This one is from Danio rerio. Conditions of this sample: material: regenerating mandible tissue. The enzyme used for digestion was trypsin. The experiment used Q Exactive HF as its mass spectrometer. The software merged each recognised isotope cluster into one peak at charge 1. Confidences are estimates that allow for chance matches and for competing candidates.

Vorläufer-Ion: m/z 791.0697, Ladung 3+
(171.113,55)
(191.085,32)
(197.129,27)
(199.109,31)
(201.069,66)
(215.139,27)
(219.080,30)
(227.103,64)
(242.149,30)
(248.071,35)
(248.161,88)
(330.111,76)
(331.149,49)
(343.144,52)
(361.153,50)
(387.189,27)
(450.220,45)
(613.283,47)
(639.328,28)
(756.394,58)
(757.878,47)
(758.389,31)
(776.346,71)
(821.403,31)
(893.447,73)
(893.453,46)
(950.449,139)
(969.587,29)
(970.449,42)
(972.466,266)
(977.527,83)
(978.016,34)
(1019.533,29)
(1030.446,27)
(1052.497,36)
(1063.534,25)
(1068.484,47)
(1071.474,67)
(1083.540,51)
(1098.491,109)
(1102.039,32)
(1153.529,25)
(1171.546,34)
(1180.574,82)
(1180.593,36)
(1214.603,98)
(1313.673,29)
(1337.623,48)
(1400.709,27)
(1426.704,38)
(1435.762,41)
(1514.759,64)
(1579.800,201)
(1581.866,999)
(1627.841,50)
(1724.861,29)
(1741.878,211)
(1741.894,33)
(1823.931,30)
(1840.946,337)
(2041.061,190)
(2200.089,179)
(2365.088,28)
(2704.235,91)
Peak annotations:
ion	m/z
b2+	171.113
y2+	248.161
internal IC[Carbamidomethyl]S-H2O	343.144
internal IC[Carbamidomethyl]S	361.153
y4+	450.220
y5+	613.283
y13++	757.878
y6+	776.346
y8+	972.466
y17++	977.527
y9-NH3+	1083.540
y10+	1214.603
y11+	1313.673
y12+	1400.709
y13+	1514.759
y14+	1627.841
y15-NH3+	1724.861
y15+	1741.878
b16-NH3+	1741.894
y16-NH3+	1823.931
y16+	1840.946
y18+	2041.061
Sequence: GIC[Carbamidomethyl]SLVNLNSVNKPVYYSDTK - 99%
Error: -0.7 ppm
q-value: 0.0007
Measured neutral mass: 2370.187 Da
Stretches of unproven order: G1-I2, N12-K13, P14-V15, S18-D19, T20-K21